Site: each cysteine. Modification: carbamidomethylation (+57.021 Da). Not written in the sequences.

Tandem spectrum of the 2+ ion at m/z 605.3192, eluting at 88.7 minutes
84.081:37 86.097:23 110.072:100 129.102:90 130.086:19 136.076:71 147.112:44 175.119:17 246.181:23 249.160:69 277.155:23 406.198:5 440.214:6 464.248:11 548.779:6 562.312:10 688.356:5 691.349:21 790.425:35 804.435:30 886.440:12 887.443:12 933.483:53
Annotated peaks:
ion	m/z
y(1)	175.119
y(4)	562.312
y(5)	691.349
y(6)	804.435
y(7)	933.483
y(8)(2+)	548.779
b(2)	277.155
b(3)	406.198
a(2)	249.160
Imm-K-NH3	84.081
Imm-L/I	86.097
Imm-Y	136.076
First choice: LYELEMQKR
Estimated confidence: 0.99
Mods: none | Explained intensity: 50% | Bonds covered: 6 of 8 | Protein match: Peptide chain release factor 2 (prfB, A0A140FW22) | Protein positions: 294-302 | Species: Pseudomonas putida

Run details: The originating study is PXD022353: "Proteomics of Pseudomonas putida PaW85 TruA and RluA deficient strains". Source species: Pseudomonas putida KT2440. Experimental condition: strain: PaW85 (KT2440 isogenic); material: whole cells; genotype: rluA deletion; medium: M9 glucose + casamino acids; time: mid-log phase. Digestion protease: trypsin. Recorded on LTQ Orbitrap XL.